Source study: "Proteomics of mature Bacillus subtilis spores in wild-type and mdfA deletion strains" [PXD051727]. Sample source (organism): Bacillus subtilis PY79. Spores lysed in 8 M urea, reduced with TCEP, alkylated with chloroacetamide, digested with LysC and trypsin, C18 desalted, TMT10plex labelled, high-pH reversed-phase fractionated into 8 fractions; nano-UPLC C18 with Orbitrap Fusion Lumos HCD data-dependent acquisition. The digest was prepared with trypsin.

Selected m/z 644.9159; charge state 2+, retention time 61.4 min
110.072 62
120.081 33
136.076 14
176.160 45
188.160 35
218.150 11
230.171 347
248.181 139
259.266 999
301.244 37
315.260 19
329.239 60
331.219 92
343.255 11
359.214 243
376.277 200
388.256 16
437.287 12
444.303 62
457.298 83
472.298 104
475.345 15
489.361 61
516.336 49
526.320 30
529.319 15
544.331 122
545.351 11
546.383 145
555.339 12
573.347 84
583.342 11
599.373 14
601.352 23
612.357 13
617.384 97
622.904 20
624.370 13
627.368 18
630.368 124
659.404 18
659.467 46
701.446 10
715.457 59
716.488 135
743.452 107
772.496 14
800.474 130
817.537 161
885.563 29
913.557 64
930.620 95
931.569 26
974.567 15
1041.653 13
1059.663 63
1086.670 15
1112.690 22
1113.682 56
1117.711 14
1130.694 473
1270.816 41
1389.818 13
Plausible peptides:
1. (tmt)-EITGLGLK(tmt) (99%)
Molecular formula: C53[13C]8H107N11[15N]2O16
Error: +0.4 ppm
Explained intensity: 47%
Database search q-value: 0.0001
Protein match: Large ribosomal subunit protein bL12 (rplL, P02394)
Residues: 77-84
Precursor neutral mass: 1287.817 Da
Order not fixed by the main ion series: none
Peak assignments: 230.171 cleaved tag | 331.219 a1 | 359.214 b1 | 376.277 y1 | 444.303 a2 | 457.298 y7-NH3++ | 472.298 b2 | 489.361 y2 | 545.351 a3 | 546.383 y3 | 555.339 b3-H2O | 573.347 b3 | 612.357 b4-H2O | 630.368 b4 | 659.467 y4 | 715.457 a5 | 716.488 y5 | 743.452 b5 | 800.474 b6 | 817.537 y6 | 885.563 a7 | 913.557 b7 | 930.620 y7